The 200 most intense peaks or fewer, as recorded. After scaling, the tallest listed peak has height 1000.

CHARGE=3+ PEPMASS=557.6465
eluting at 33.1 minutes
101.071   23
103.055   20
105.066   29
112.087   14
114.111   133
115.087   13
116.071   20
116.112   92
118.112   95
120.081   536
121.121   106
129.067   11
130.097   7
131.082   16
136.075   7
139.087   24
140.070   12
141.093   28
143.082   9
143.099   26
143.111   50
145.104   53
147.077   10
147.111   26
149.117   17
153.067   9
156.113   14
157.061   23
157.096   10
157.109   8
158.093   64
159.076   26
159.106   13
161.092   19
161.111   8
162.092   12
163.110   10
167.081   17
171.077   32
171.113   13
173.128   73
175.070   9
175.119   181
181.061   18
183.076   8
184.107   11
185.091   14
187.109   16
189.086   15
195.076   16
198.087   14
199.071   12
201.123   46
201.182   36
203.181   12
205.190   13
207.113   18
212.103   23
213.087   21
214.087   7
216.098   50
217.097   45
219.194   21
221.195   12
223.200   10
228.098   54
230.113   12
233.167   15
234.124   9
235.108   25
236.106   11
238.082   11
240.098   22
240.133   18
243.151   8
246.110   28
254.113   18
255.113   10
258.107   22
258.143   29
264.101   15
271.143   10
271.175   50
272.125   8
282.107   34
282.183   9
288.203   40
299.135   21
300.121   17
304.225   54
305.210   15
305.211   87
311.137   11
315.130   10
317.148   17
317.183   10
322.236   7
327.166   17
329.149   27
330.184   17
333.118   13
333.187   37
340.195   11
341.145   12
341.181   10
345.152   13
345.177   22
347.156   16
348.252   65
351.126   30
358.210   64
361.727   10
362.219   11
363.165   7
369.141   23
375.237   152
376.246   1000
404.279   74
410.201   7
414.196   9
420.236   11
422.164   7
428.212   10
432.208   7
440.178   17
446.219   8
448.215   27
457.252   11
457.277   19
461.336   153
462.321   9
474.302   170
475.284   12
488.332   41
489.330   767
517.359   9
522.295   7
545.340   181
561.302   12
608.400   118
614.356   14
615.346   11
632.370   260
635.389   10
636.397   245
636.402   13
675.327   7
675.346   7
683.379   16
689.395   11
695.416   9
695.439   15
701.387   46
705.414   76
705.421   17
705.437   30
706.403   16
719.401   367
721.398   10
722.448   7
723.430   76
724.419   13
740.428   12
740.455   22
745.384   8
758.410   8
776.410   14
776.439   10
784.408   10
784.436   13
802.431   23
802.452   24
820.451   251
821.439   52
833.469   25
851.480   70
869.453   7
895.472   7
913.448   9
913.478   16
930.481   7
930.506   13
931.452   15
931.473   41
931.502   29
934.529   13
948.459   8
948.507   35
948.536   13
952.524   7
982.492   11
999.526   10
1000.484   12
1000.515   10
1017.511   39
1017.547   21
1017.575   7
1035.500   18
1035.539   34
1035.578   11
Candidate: [iTRAQ8plex]-ALFSQTSSAVSLR
Chance of being right: 99%
Modified residues: an iTRAQ 8-plex tag on the N-terminus
Explained intensity: 69%
Backbone bonds with an ion: 12 of 12
Protein: Laminin subunit alpha 5 (LAMA5, A0ABI7WF80)
Residues: 1793-1805
Labelled peaks: 376.246: b1, 489.330: b2, 719.401: y7, 632.370: y6, 820.451: y8, 636.397: b3, 545.340: y5, 175.119: y1, 474.302: y4, 461.336: a2, 375.237: y3, 114.111: tag reporter, 608.400: a3, 121.121: tag reporter, 118.112: tag reporter, 116.112: tag reporter, 305.211: tag ion, 723.430: b4, 173.128: int. SL-CO, 851.480: b5, 348.252: a1, 358.210: y3-NH3, 158.093: y1-NH3, 228.098: int. SSA-H2O, 216.098: int. SQ, 271.175: y2-NH3, 201.123: int. SL, 701.387: y7-H2O, 217.097: int. FS-H2O, 931.473: y9-NH3, 288.203: y2, 1017.511: y10-H2O, 948.507: y9, 1035.539: y10, 171.077: int. TS-H2O, 258.143: int. SAV, 246.110: int. SSA, 159.076: int. SA, 833.469: b5-H2O, 235.108: int. FS, 802.452: y8-H2O, 212.103: int. QT-H2O, 157.061: int. SS-H2O, 101.071: imm(Q), 345.177: int. SSAV, 457.277: y4-NH3, 161.092: int. TS-CO, 207.113: int. FS-CO, 240.133: int. SAV-H2O, 705.421: b4-H2O, 187.109: int. VS, 131.082: int. SA-CO, 347.156: int. TSSA, 189.086: int. TS, 695.439: a4, 198.087: int. SQ-H2O, 112.087: imm(R-NH3), 614.356: y6-H2O, 345.152: int. FSQ-H2O, 930.506: y9-H2O, 171.113: int. AV, 934.529: b6-H2O, 230.113: int. QT, 615.346: y6-NH3, 147.077: int. SS-CO, 175.070: int. SS, 157.109: y1-H2O, 952.524: b6, 363.165: int. FSQ

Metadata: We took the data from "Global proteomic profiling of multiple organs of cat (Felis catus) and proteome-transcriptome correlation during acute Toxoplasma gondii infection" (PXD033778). Taxonomy: Felis catus. Experimental condition: time: 7 days post-infection. Digest: trypsin. Data acquired on TripleTOF 5600.